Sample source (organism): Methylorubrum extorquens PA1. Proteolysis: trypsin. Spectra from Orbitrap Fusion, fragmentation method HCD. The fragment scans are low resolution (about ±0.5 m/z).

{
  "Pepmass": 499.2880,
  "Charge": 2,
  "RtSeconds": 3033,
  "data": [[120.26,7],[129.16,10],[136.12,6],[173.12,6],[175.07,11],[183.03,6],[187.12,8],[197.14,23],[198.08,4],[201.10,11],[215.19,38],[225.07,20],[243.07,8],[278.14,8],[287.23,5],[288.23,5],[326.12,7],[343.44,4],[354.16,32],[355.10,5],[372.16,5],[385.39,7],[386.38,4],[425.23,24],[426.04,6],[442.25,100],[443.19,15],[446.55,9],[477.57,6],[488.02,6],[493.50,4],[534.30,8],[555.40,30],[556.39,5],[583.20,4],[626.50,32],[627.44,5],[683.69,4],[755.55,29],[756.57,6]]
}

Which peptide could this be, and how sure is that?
{"EIEALGPIR": 0.99}

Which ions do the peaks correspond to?
y1: 175.07
a2: 215.19
b2-H2O: 225.07
b2: 243.07
y5²⁺: 278.14
y2: 288.23
b3-H2O: 354.16
b3-H2O+i: 355.10
b3: 372.16
y3: 385.39
b4-H2O or y4-NH3: 425.23
y4: 442.25
y5: 555.40
y6: 626.50
y6+i: 627.44
y7: 755.55
y7+i: 756.57

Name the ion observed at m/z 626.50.
The ion at m/z 626.50 is y6, corresponding to the last 6 residues (ALGPIR), charge 1+.